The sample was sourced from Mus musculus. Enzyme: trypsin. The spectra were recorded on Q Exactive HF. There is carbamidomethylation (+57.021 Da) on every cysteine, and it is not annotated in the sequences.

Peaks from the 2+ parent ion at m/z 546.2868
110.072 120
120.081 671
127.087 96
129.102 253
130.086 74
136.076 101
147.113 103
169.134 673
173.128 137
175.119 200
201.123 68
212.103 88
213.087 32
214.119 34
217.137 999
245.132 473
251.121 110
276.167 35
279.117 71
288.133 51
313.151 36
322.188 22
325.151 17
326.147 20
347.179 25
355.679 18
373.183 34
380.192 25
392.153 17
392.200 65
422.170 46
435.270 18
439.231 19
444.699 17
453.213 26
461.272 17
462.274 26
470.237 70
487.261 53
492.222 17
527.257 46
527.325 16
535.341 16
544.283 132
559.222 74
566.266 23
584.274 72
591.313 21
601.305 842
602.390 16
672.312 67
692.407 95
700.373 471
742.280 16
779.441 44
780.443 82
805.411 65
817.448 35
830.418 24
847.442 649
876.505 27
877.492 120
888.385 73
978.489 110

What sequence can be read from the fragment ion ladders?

The precursor has m/z 546.2868 and charge 2+, which gives a neutral mass of 1090.559 Da.

The y ladder begins at 19.018 (water plus a proton) and is read from the C-terminus:
y1 175.119: +156.101 = R
y2 276.167: +101.048 = T
y4 487.261: +211.094 = a gap that may be N + P (this step gives no order)
y5 544.283: +57.022 = G
y6 601.305: +57.022 = G
y7 700.373: +99.068 = V
y8 847.442: +147.069 = F
y9 978.489: +131.047 = M
How far from the last y ion to MH+? 113.08 = L/I

b ladder (N-terminus first), start = proton (1.007):
b2 245.132: +244.125 = a gap that may be F + P, or L/I + M (this step gives no order)
b3 392.200: +147.068 = F

These steps get as far as LMFVGG[211.094 Da]TR, leaving the gaps open. Mass does not tell L from I, so L stands for either.

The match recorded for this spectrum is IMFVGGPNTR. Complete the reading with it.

PN weighs 211.096, for the gap of 211.094.
The peptide's calculated mass is 1090.559 Da.

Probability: 99%
Fragment assignments:
217.137	a2
601.305	y6
120.081	F immonium
847.442	y8
245.132	b2
700.373	y7
175.119	y1
544.283	y5
978.489	y9
251.121	int MF-CO
212.103	int PN
584.274	y6-NH3
279.117	int MF
470.237	y4-NH3
392.200	b3
487.261	y4
527.257	y5-NH3
313.151	int PNT
276.167	y2
214.119	int VGG
373.183	y3-NH3
830.418	y8-NH3
326.147	int GGPN